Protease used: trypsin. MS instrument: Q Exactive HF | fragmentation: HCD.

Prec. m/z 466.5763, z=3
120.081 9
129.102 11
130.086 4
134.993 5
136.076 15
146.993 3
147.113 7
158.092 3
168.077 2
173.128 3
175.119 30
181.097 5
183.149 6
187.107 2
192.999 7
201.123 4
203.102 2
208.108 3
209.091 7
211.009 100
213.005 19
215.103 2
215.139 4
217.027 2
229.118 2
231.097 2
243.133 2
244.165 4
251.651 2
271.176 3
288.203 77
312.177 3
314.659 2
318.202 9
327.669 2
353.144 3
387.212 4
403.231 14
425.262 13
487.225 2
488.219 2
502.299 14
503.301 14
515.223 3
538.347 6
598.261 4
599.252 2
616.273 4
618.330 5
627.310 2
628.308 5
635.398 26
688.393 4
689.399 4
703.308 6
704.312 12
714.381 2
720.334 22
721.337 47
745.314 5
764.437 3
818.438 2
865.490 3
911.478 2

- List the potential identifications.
  1. QPSGYTEPILHR (99%)

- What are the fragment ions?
  175.12 y1 | 312.18 y2 | 425.26 y3 | 538.35 y4 | 635.40 y5 | 318.20 y5(2+) | 764.44 y6 | 865.49 y7 | 158.09 y1-NH3 | 208.11 b2-H2O | 209.09 b2-NH3 | 353.14 b4-NH3 | 515.22 b5-H2O | 616.27 b6-H2O | 745.31 b7-H2O | 136.08 immonium Y